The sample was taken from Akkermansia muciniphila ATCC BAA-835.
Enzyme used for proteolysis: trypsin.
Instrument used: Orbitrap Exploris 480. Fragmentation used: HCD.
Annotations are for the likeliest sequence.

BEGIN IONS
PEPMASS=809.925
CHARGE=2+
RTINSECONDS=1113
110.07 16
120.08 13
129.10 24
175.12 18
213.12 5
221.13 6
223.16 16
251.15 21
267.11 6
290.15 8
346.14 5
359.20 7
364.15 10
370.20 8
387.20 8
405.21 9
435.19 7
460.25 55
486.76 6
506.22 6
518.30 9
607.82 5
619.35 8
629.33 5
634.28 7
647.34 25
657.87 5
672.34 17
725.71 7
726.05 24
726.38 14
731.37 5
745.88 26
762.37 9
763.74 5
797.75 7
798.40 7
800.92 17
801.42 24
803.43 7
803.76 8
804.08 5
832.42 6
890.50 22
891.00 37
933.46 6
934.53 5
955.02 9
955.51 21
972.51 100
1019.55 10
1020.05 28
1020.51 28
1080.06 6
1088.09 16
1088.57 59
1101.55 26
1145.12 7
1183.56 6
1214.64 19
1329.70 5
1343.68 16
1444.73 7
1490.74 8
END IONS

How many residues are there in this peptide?
The peptide has 13 residues.

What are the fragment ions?
ion	m/z
imm(F)	120.08
y1	175.12
y2	290.15
b3-H2O	387.20
b3	405.21
y8²⁺	486.76
y4	506.22
b4	518.30
y10²⁺	607.82
a5	619.35
b5-H2O	629.33
y5	634.28
b5	647.34
y11²⁺	672.34
b6-H2O	726.38
y12²⁺	745.88
y6	762.37
prec-H2O²⁺	800.92
prec-NH3²⁺	801.42
y8	972.51
y9	1101.55
y10	1214.64
b11	1329.70
y11	1343.68
b12	1444.73
y12	1490.74

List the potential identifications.
KFELEPIKQSEDR
Match confidence: confident
Other candidates: none